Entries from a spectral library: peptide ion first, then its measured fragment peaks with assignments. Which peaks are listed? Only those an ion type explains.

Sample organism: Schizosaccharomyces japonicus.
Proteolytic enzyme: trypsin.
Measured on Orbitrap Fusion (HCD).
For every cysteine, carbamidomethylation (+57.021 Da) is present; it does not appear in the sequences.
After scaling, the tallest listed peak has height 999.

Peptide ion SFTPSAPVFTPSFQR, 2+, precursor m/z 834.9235
167.081|11 <internal PS-H2O>
185.092|12 <internal PS>
207.112|55 <a2+>
235.107|87 <b2+>
238.118|63 <internal PSA-H2O>
256.128|59 <internal PSA>
336.155|57 <b3+>
452.247|14 <internal PSAPV>
539.788|99 <y9++>
573.267|100 <b6-H2O+>
575.305|56 <y10++>
591.279|46 <b6+>
617.308|14 <y5-NH3+>
634.331|169 <y5+>
658.340|19 <y12-H2O++>
667.348|266 <y12++>
708.868|55 <y13-H2O++>
717.873|102 <y13++>
735.377|137 <y6+>
825.914|40 <precursor-H2O++>
882.449|194 <y7+>
981.509|58 <y8+>
1061.543|16 <y9-NH3+>
1078.566|999 <y9+>
1149.606|82 <y10+>
1236.632|86 <y11+>
1333.689|171 <y12+>
Est. probability: 0.99

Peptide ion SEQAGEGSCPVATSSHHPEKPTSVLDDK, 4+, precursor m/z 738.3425
101.071|63 <imm. Q>
133.043|51 <imm. C(cam)>
189.086|81 <y3++>
217.081|162 <b2+>
262.139|89 <y2+>
345.141|198 <b3+>
416.179|100 <b4+>
593.289|51 <y16+++>
602.243|51 <b6+>
614.822|117 <y11++>
682.348|228 <y19+++>
735.693|143 <y20+++>
783.710|145 <y22+++>
784.042|230 <y22+++ isotope>
838.916|82 <y15++>
845.730|183 <y24+++>
846.064|350 <y24+++ isotope>
869.406|200 <y25+++>
869.743|356 <y25+++ isotope>
874.448|101 <y8+>
888.305|49 <b9-H2O+>
889.437|298 <y16++>
924.957|424 <y17++>
925.459|551 <y17++ isotope>
974.485|76 <y18++>
1014.015|78 <y19-H2O++>
1014.505|83 <y19-NH3++>
1023.016|721 <y19++>
1023.516|999 <y19++ isotope>
1103.027|78 <y20++>
1103.535|120 <y20++ isotope>
1228.636|121 <y11+>
Est. probability: 0.99